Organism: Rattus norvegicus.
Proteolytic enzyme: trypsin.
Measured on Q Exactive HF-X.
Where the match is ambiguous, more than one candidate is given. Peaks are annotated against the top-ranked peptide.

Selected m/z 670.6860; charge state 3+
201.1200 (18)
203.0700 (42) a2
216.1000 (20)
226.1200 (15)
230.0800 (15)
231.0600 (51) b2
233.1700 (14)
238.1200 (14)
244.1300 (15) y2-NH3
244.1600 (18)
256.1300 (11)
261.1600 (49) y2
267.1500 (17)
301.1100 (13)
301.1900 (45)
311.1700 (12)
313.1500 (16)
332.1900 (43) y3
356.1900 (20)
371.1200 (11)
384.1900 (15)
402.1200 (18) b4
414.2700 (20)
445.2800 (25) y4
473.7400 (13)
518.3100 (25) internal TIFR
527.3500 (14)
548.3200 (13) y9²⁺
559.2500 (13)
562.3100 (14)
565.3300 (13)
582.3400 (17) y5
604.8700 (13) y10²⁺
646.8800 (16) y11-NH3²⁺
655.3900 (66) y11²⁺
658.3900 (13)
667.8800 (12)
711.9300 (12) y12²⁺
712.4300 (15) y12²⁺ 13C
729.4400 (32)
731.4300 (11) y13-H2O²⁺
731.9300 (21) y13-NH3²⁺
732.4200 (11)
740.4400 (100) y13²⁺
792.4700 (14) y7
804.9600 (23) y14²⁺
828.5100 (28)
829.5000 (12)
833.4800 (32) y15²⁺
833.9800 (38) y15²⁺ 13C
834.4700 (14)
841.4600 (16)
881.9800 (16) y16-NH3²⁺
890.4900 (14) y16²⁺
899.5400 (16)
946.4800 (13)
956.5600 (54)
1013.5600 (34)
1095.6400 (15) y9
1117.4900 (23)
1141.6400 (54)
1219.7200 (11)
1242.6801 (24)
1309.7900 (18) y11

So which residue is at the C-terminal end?
Lysine [K].

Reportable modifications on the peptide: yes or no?
None to report.

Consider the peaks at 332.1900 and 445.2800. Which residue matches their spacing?
A gap of 113.0900 fits leucine or isoleucine (L/I), residue mass 113.0841.

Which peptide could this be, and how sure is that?
DDNGEGITIFRPLHLANK (confidence 99%)

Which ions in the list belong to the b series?
b2 and b4.